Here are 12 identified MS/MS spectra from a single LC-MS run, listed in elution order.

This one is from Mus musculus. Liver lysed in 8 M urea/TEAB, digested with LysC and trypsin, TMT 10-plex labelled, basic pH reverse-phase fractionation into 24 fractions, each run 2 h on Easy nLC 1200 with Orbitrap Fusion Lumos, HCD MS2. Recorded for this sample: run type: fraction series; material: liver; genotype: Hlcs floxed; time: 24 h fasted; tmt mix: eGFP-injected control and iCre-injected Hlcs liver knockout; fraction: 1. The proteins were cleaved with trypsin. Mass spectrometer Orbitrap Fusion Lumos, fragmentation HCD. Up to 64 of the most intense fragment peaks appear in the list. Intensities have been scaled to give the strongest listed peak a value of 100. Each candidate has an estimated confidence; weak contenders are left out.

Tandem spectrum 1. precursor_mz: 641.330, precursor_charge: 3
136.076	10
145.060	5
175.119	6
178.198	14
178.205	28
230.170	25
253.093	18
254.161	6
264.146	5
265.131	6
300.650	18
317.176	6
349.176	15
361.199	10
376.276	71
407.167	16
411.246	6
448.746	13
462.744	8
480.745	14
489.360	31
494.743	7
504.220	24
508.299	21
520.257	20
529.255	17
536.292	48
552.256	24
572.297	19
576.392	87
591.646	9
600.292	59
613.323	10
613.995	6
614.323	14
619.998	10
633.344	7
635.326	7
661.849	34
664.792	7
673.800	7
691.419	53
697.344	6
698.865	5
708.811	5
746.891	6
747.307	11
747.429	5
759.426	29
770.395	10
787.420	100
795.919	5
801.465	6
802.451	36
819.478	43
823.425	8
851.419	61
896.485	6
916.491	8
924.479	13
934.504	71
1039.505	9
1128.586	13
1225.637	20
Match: RPM(ox)QAPPGHDQDSLK(tmt)
Certainty: very strong
Matched intensity: 78%
Cleavages seen: 12 of 14
Source protein: Golgi-associated PDZ and coiled-coil motif-containing protein (Gopc, Q8BH60)
Taxon: Mus musculus
Order taken from the database: R1-P2, M3-Q4
Matched peaks:
m/z 787.42: b8-CH4SO
m/z 576.39: y3
m/z 934.50: y6
m/z 376.28: y1
m/z 851.42: b8
m/z 600.29: b5
m/z 691.42: y4
m/z 536.29: b5-CH4SO
m/z 819.48: y5
m/z 802.45: y5-NH3
m/z 661.85: y10^2
m/z 489.36: y2
m/z 230.17: whole tag
m/z 504.22: internal PPGHD
m/z 552.26: b10^2
m/z 1225.64: y9
m/z 572.30: a5
m/z 300.65: b5^2
m/z 253.09: internal HD
m/z 529.26: b4
m/z 407.17: internal PGHD
m/z 349.18: b6^2
m/z 1128.59: y8
m/z 924.48: b9-CH4SO
m/z 620.00: prec-CH4SO^3
m/z 613.32: y9^2
m/z 1039.51: b10-CH4SO
m/z 916.49: y6-H2O
m/z 823.43: a8
m/z 664.79: b12-H2O^2
m/z 633.34: b6-CH4SO
m/z 635.33: prec-H2O^3
m/z 673.80: b12^2
m/z 494.74: b9^2
m/z 265.13: b4^2
m/z 801.47: y5-H2O
m/z 697.34: b6
m/z 254.16: b2

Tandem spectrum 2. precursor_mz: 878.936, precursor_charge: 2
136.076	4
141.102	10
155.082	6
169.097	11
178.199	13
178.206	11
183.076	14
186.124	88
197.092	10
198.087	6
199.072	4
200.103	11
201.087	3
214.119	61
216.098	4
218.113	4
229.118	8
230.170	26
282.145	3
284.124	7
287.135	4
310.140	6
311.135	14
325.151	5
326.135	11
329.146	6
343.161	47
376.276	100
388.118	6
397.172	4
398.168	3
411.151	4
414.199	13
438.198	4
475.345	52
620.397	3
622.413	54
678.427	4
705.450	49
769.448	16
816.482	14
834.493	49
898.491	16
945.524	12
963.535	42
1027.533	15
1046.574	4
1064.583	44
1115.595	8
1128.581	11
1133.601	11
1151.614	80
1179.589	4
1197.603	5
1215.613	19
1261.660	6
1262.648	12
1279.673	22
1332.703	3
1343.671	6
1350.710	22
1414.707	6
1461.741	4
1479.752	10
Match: NVEAQSTEEM(ox)FVK(tmt)
Certainty: very strong
Matched intensity: 84%
Cleavages seen: 11 of 12
Source protein: Leukocyte surface antigen CD47 (Cd47, Q61735)
Taxon: Mus musculus
Order taken from the database: N1-V2
Matched peaks:
m/z 376.28: y1
m/z 186.12: a2
m/z 1151.61: y8-CH4SO
m/z 214.12: b2
m/z 622.41: y3
m/z 475.35: y2
m/z 705.45: y4-CH4SO
m/z 834.49: y5-CH4SO
m/z 343.16: b3
m/z 1064.58: y7-CH4SO
m/z 963.54: y6-CH4SO
m/z 230.17: whole tag
m/z 1350.71: y10-CH4SO
m/z 1279.67: y9-CH4SO
m/z 1215.61: y8
m/z 769.45: y4
m/z 898.49: y5
m/z 1027.53: y6
m/z 311.14: internal EAQ-H2O
m/z 183.08: internal EA-H2O
m/z 414.20: b4
m/z 1128.58: y7
m/z 200.10: internal AQ
m/z 326.14: b3-NH3
m/z 1479.75: y11-CH4SO
m/z 197.09: b2-NH3
m/z 229.12: internal VE
m/z 1343.67: y9
m/z 329.15: internal EAQ
m/z 1414.71: y10
m/z 198.09: internal QS-H2O
m/z 325.15: b3-H2O
m/z 1197.60: y8-H2O
m/z 216.10: internal QS
m/z 397.17: b4-NH3
m/z 287.14: internal AQS
m/z 201.09: internal EA

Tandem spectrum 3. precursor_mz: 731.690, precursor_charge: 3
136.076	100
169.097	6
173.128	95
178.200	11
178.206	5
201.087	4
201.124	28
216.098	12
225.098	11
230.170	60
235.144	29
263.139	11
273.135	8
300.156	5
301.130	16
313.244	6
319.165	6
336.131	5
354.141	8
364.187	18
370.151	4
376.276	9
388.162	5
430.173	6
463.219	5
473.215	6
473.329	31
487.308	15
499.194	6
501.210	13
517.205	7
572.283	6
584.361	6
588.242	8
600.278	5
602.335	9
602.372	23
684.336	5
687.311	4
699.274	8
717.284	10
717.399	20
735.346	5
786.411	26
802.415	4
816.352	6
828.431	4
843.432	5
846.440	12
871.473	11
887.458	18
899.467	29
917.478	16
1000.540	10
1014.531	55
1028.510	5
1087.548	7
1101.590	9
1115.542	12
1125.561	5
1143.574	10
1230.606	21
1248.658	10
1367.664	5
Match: SLYVAEYHSEPAEDEK(tmt)P
Certainty: very strong
Matched intensity: 76%
Cleavages seen: 11 of 16
Source protein: Probable ATP-dependent RNA helicase DDX6 (Ddx6, P54823)
Taxon: Mus musculus
Order taken from the database: S1-L2, V4-Y7, K16-P17
Matched peaks:
m/z 136.08: imm Y
m/z 173.13: a2
m/z 230.17: whole tag
m/z 1014.53: y7
m/z 473.33: y2
m/z 235.14: internal YV-CO
m/z 899.47: y6-H2O
m/z 201.12: b2
m/z 602.37: y3
m/z 1230.61: y9
m/z 717.40: y4
m/z 364.19: b3
m/z 301.13: internal YH
m/z 917.48: y6
m/z 487.31: internal EK(tmt)
m/z 501.21: internal AEYH
m/z 846.44: y5
m/z 263.14: internal YV
m/z 225.10: internal HS
m/z 1143.57: y8
m/z 602.34: internal DEK(tmt)
m/z 354.14: internal HSE
m/z 273.14: internal YH-CO
m/z 517.21: internal EYHS
m/z 169.10: internal PA
m/z 584.36: y3-H2O
m/z 430.17: internal EYH
m/z 388.16: internal YHS
m/z 300.16: internal VAE
m/z 336.13: internal HSE-H2O
m/z 463.22: internal YVAE
m/z 1367.66: y10
m/z 1125.56: y8-H2O
m/z 684.34: y10^2
m/z 201.09: internal AE
m/z 828.43: y5-H2O
m/z 370.15: internal YHS-H2O

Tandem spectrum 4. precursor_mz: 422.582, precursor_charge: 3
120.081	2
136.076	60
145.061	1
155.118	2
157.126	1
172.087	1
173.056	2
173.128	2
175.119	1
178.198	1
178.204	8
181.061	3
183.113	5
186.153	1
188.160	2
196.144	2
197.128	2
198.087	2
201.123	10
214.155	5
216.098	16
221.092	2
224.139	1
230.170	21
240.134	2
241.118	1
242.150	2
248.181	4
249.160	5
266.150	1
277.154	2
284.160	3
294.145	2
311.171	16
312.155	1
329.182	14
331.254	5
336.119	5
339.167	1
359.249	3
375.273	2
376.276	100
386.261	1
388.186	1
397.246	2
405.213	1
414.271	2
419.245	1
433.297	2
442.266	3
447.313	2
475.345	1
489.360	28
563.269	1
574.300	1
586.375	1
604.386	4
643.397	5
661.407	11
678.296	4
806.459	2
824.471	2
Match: ISQLYGDLK(tmt)
Certainty: very strong
Matched intensity: 84%
Cleavages seen: 7 of 8
Source protein: Succinate dehydrogenase [ubiquinone] flavoprotein subunit, mitochondrial (Sdha, Q8K2B3)
Taxon: Mus musculus
Order taken from the database: I1-S2
Matched peaks:
m/z 376.28: y1
m/z 136.08: imm Y
m/z 489.36: y2
m/z 230.17: whole tag
m/z 216.10: internal SQ
m/z 311.17: b3-H2O
m/z 329.18: b3
m/z 661.41: y4
m/z 201.12: b2
m/z 214.16: internal QL-CO
m/z 643.40: y4-H2O
m/z 249.16: internal LY-CO
m/z 183.11: b2-H2O
m/z 336.12: internal YGD
m/z 604.39: y3
m/z 359.25: y1-NH3
m/z 442.27: b4
m/z 242.15: internal QL
m/z 824.47: y5
m/z 277.15: internal LY
m/z 173.13: a2
m/z 221.09: internal YG
m/z 414.27: a4
m/z 806.46: y5-H2O
m/z 198.09: internal SQ-H2O
m/z 173.06: internal GD
m/z 312.16: b3-NH3
m/z 586.38: y3-H2O
m/z 145.06: internal GD-CO
m/z 405.21: internal QLY

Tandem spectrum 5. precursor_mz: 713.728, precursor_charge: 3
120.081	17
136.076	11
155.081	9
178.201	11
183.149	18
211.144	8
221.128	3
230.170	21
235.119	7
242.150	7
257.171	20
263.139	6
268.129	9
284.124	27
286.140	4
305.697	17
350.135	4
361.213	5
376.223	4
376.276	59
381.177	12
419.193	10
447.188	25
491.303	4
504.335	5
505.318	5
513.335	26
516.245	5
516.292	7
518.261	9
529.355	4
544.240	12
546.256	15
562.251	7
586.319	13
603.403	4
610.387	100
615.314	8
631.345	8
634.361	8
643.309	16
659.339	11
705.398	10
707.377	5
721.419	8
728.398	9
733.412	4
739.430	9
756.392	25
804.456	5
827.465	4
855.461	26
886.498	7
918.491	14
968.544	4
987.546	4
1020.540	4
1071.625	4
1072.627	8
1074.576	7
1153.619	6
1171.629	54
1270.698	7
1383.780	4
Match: LPPGEYVLVPSTFEPHK(tmt)
Certainty: very strong
Matched intensity: 78%
Cleavages seen: 11 of 16
Order taken from the database: L1-P2, P3-V7
Matched peaks:
m/z 610.39: y3
m/z 376.28: y1
m/z 1171.63: y8
m/z 284.12: internal PGE
m/z 513.34: y2
m/z 756.39: b7
m/z 447.19: internal PGEY
m/z 230.17: whole tag
m/z 257.17: y2^2
m/z 183.15: a2
m/z 305.70: y3^2
m/z 120.08: imm F
m/z 643.31: internal PPGEYV
m/z 546.26: internal PGEYV
m/z 586.32: y8^2
m/z 544.24: internal PPGEY
m/z 381.18: internal PPGE
m/z 659.34: internal PGEYVL
m/z 136.08: imm Y
m/z 728.40: a7
m/z 268.13: internal PST-H2O
m/z 155.08: internal PG
m/z 739.43: y4
m/z 211.14: b2
m/z 721.42: y4-H2O
m/z 886.50: y5
m/z 1074.58: y7
m/z 235.12: internal PH
m/z 562.25: internal PSTFE
m/z 1270.70: y9
m/z 263.14: internal YV
m/z 1153.62: y8-H2O
m/z 361.21: y4-H2O^2
m/z 733.41: y11-NH3^2
m/z 968.54: b9
m/z 286.14: internal PST
m/z 350.14: internal GEY
m/z 987.55: y6
m/z 376.22: internal YVL
m/z 1383.78: y10

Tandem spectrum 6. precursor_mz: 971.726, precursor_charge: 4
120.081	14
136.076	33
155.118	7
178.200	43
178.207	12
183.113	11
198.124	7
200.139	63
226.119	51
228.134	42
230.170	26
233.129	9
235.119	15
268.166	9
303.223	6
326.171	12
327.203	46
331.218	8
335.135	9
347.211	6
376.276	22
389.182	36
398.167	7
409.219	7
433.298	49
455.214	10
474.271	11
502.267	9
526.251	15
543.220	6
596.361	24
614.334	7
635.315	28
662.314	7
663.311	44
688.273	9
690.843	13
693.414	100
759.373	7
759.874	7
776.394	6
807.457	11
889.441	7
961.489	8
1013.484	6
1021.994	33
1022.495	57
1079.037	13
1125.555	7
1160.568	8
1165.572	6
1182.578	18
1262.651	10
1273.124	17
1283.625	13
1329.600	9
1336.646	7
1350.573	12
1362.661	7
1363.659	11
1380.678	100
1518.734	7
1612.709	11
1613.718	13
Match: NLVFSSSATVYGNPQYLPLDEAHPTGGC(cam)TNPYGK(tmt)
Certainty: strong
Matched intensity: 76%
Cleavages seen: 14 of 33
Source protein: UDP-glucose 4-epimerase (Gale, Q8R059)
Taxon: Mus musculus
Order taken from the database: N1-L2, S5-L17, P18-A22, G27-T29
Matched peaks:
m/z 693.41: y4
m/z 1380.68: y11
m/z 200.14: a2
m/z 1022.50: y17^2 M+1
m/z 226.12: internal PQ
m/z 433.30: y2
m/z 327.20: b3
m/z 663.31: internal PLDEAH
m/z 228.13: b2
m/z 389.18: internal PQY
m/z 1021.99: y17^2
m/z 136.08: imm Y
m/z 230.17: whole tag
m/z 596.36: y3
m/z 376.28: y1
m/z 1182.58: y9
m/z 526.25: internal PLDEA
m/z 235.12: internal HP
m/z 120.08: imm F
m/z 690.84: y11^2
m/z 1283.63: y10
m/z 326.17: internal PLD
m/z 1363.66: y11-NH3
m/z 807.46: y5
m/z 474.27: b4
m/z 455.21: internal PLDE
m/z 335.14: internal YGN
m/z 502.27: internal PQYL
m/z 1125.56: y8
m/z 889.44: b9-H2O
m/z 198.12: internal PQ-CO
m/z 1362.66: y11-H2O
m/z 759.87: y12^2 M+1
m/z 759.37: y12^2
m/z 347.21: y4^2
m/z 1013.48: y17-NH3^2

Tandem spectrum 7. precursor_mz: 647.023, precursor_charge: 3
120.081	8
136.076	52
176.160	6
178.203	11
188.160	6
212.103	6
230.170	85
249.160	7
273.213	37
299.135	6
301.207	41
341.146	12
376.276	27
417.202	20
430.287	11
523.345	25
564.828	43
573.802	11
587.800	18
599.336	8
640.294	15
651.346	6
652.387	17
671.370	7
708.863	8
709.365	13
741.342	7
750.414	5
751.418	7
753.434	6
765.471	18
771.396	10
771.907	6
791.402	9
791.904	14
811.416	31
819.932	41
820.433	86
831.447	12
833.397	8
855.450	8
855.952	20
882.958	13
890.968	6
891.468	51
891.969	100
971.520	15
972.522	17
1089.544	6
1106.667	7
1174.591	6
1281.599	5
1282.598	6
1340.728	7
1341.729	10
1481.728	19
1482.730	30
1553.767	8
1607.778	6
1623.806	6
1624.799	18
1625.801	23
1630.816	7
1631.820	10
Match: (tmt)-APNSPDVLEIEFK(tmt) and a sodium ion in place of a proton (+21.982 Da), position not fixed by the fragments
Certainty: strong
Source protein: Argininosuccinate synthase (Ass1, P16460)
Taxon: Mus musculus
Matched peaks:
m/z 230.17: whole tag
m/z 564.83: y7^2
m/z 301.21: b1
m/z 819.93: y12^2
m/z 273.21: a1
m/z 811.42: b6
m/z 376.28: y1
m/z 523.35: y2
m/z 765.47: y4
m/z 652.39: y3
m/z 1341.73: y9 M+1
m/z 599.34: b4
m/z 120.08: imm F
m/z 1340.73: y9
m/z 1174.59: b9
m/z 299.14: internal PNS

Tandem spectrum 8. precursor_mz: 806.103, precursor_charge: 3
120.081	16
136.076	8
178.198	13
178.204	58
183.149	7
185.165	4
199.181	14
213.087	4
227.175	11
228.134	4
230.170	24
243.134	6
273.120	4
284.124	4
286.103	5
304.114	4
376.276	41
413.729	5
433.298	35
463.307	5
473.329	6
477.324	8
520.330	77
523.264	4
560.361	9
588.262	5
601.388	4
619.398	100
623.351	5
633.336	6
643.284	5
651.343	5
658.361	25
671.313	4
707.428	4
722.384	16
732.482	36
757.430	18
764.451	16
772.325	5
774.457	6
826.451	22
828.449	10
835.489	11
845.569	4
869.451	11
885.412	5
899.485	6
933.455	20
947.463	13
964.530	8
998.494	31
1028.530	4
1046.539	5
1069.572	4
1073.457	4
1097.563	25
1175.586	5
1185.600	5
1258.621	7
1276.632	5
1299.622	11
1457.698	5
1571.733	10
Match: LLEASHAFEVSDTGNLIVSGK(tmt)
Certainty: very strong
Matched intensity: 59%
Cleavages seen: 14 of 20
Source protein: Fatty acid synthase (Fasn, P19096)
Taxon: Mus musculus
Order taken from the database: E3-H6, S11-D12, T13-G14
Matched peaks:
m/z 619.40: y4
m/z 520.33: y3
m/z 376.28: y1
m/z 732.48: y5
m/z 433.30: y2
m/z 998.49: b9
m/z 1097.56: b10
m/z 230.17: whole tag
m/z 722.38: b7
m/z 120.08: imm F
m/z 199.18: a2
m/z 869.45: b8
m/z 227.18: b2
m/z 1299.62: b12
m/z 1571.73: b15
m/z 243.13: internal LE
m/z 633.34: b6-H2O
m/z 623.35: a6
m/z 651.34: b6
m/z 1457.70: b14
m/z 286.10: internal SDT-H2O
m/z 845.57: y6
m/z 601.39: y4-H2O
m/z 273.12: internal TGN
m/z 1069.57: a10
m/z 304.11: internal SDT
m/z 228.13: internal NL

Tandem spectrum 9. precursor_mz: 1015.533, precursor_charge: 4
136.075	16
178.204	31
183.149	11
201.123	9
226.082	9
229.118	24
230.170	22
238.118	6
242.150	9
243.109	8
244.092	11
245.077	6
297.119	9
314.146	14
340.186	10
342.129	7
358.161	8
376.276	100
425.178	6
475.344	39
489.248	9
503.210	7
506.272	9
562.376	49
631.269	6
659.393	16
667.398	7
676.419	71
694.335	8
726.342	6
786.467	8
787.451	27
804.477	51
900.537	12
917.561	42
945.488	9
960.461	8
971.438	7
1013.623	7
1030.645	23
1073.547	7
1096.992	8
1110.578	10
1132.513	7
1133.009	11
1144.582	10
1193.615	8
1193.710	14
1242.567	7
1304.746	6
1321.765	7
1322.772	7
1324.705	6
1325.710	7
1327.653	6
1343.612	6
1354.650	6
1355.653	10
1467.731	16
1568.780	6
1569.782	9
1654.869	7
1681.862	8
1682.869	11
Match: IDEPLEGSEDRIITITGTQDQIQNAQYLLQNSVK(tmt)
Certainty: strong
Matched intensity: 73%
Cleavages seen: 15 of 33
Source protein: Heterogeneous nuclear ribonucleoprotein K (Hnrnpk, P61979)
Taxon: Mus musculus
Order taken from the database: I1-D2, P4-I12, T16-A25
Matched peaks:
m/z 376.28: y1
m/z 676.42: y4
m/z 804.48: y5
m/z 562.38: y3
m/z 917.56: y6
m/z 475.34: y2
m/z 787.45: y5-NH3
m/z 229.12: b2
m/z 1030.65: y7
m/z 230.17: whole tag
m/z 136.08: imm Y
m/z 1467.73: b13
m/z 659.39: y4-NH3
m/z 314.15: internal QNA
m/z 1193.71: y8
m/z 900.54: y6-NH3
m/z 1682.87: b15 M+1
m/z 244.09: internal QD
m/z 340.19: internal EPL
m/z 242.15: internal QI
m/z 201.12: a2
m/z 1569.78: b14 M+1
m/z 786.47: y5-H2O
m/z 358.16: b3
m/z 1681.86: b15
m/z 243.11: internal QN
m/z 1322.77: y9 M+1
m/z 1013.62: y7-NH3
m/z 342.13: internal DEP
m/z 1321.77: y9
m/z 1568.78: b14
m/z 245.08: internal DE
m/z 1304.75: y9-NH3
m/z 1354.65: b12

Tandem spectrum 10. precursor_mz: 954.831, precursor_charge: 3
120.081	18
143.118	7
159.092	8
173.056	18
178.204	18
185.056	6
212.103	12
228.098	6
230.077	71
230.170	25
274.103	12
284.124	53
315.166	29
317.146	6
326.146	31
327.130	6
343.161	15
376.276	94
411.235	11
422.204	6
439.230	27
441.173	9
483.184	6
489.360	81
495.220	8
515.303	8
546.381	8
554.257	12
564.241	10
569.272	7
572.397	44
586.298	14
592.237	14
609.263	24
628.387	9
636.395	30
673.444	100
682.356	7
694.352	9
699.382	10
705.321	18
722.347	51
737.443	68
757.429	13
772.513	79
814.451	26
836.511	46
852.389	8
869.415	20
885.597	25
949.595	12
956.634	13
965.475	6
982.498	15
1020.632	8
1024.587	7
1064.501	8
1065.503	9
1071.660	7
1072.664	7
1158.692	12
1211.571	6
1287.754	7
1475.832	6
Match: DGGIPADPNNIFLSTGASDAIVTM(ox)LK(tmt)
Certainty: strong
Matched intensity: 77%
Cleavages seen: 12 of 25
Source protein: Alanine aminotransferase 1 (Gpt, Q8QZR5)
Taxon: Mus musculus
Order taken from the database: D1-G2, P5-I11, L13-D19
Matched peaks:
m/z 673.44: y4-CH4SO
m/z 376.28: y1
m/z 489.36: y2
m/z 772.51: y5-CH4SO
m/z 230.08: b3
m/z 737.44: y4
m/z 284.12: internal PAD
m/z 836.51: y5
m/z 572.40: y3-CH4SO
m/z 326.15: internal PNN
m/z 636.40: y3
m/z 315.17: a4
m/z 439.23: internal PNNI
m/z 885.60: y6-CH4SO
m/z 230.17: whole tag
m/z 609.26: internal PADPNN
m/z 173.06: b2
m/z 705.32: b8-H2O
m/z 120.08: imm F
m/z 343.16: b4
m/z 586.30: internal PNNIF
m/z 956.63: y7-CH4SO
m/z 1158.69: y9-CH4SO
m/z 949.60: y6
m/z 274.10: internal ASD
m/z 699.38: internal PNNIFL
m/z 1065.50: b11 M+1
m/z 441.17: internal DPNN
m/z 1064.50: b11
m/z 1020.63: y7
m/z 495.22: internal PADPN
m/z 1072.66: y8-CH4SO M+1
m/z 1071.66: y8-CH4SO
m/z 317.15: internal STGA
m/z 422.20: b5-H2O
m/z 1211.57: b12
m/z 327.13: internal DPN

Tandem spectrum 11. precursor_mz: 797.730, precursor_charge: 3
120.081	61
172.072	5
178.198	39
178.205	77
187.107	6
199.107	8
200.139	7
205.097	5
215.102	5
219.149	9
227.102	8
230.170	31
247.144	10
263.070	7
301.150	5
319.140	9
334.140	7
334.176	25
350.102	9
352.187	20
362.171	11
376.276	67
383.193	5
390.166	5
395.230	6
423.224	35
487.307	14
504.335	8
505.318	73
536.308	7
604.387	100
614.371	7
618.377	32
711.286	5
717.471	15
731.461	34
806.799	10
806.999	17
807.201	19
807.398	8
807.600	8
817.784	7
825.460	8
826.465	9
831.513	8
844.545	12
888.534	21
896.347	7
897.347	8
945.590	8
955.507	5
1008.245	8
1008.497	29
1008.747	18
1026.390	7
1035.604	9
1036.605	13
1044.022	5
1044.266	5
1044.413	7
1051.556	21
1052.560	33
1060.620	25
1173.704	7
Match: VNSM(ox)DFGEFVDVFGNIVEK(tmt)
Certainty: very strong
Matched intensity: 41%
Cleavages seen: 9 of 18
Source protein: 2-oxo-4-hydroxy-4-carboxy-5-ureidoimidazoline decarboxylase (Urad, Q283N4)
Taxon: Mus musculus
Order taken from the database: V1-S3, M4-E8, F9-V12
Matched peaks:
m/z 604.39: y3
m/z 505.32: y2
m/z 376.28: y1
m/z 120.08: imm F
m/z 230.17: whole tag
m/z 888.53: y6
m/z 717.47: y4
m/z 487.31: y2-H2O
m/z 362.17: internal FVD
m/z 319.14: internal FGN
m/z 350.10: internal SM(ox)D
m/z 1035.60: y7
m/z 831.51: y5
m/z 1026.39: b9-NH3
m/z 896.35: b8
m/z 334.14: internal FGE
m/z 301.15: b3

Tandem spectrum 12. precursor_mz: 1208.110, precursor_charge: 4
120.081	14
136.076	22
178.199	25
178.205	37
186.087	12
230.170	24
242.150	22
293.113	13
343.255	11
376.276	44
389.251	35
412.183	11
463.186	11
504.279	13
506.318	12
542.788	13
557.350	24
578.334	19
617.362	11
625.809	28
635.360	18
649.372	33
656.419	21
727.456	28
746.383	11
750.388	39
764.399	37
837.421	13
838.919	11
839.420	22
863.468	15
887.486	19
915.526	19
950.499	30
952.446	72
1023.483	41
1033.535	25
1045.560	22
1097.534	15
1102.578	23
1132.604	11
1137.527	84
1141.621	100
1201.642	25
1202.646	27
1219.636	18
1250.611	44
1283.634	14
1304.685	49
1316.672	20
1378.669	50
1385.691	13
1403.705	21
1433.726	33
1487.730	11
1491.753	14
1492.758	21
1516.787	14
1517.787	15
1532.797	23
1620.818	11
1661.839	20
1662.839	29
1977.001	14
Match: (tmt)-IYEDSDANLQLQGFYEEVANPLLTNVEVEYPENAILDLTR isolated at M+2
Certainty: strong
Matched intensity: 54%
Cleavages seen: 20 of 39
Source protein: Inter-alpha-trypsin inhibitor heavy chain H3 (Itih3, Q61704)
Taxon: Mus musculus
Order taken from the database: Q12-V26, P31-E32, N33-I35, L38-R40
Matched peaks:
m/z 1141.62: y10
m/z 1137.53: b8
m/z 952.45: b6
m/z 1378.67: b10
m/z 1304.69: y11
m/z 1250.61: b9
m/z 1023.48: b7
m/z 750.39: b4
m/z 389.25: y3
m/z 1433.73: y12
m/z 1662.84: y14 M+1
m/z 230.17: whole tag
m/z 1532.80: y13
m/z 242.15: internal LQ
m/z 136.08: imm Y
m/z 1492.76: b11 M+1
m/z 1661.84: y14
m/z 915.53: y8
m/z 635.36: b3
m/z 1491.75: b11
m/z 120.08: imm F
m/z 293.11: internal YE
m/z 837.42: b5
m/z 504.28: y4
m/z 186.09: internal AN
m/z 506.32: b2
m/z 412.18: internal PENA
m/z 617.36: y5
m/z 343.26: b1